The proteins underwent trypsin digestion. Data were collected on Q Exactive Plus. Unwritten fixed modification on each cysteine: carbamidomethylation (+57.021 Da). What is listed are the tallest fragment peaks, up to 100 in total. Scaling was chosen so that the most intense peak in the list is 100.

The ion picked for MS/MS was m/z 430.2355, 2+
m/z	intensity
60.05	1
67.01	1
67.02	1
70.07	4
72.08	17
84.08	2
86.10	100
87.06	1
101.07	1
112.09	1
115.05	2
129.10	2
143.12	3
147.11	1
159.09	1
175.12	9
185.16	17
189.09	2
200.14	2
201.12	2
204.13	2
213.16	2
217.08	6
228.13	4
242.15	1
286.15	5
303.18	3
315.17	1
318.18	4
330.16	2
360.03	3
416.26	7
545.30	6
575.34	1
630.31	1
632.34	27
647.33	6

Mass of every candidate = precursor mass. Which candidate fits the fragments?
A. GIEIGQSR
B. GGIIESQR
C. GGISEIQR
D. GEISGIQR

Answer: C
How many b and y ions does each candidate match? 1 for A, 5 for B, 8 for C and 3 for D.

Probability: 99%
Annotated peaks:
- 60.05: immonium S
- 86.10: immonium L/I
- 87.06: a2
- 101.07: immonium Q
- 112.09: immonium R-NH3
- 115.05: b2
- 175.12: y1
- 189.09: internal-SE-CO
- 200.14: a3
- 201.12: internal-IS
- 217.08: internal-SE
- 228.13: b3
- 242.15: internal-IQ
- 286.15: y2-NH3
- 303.18: y2
- 315.17: b4
- 330.16: internal-ISE
- 416.26: y3
- 545.30: y4
- 632.34: y5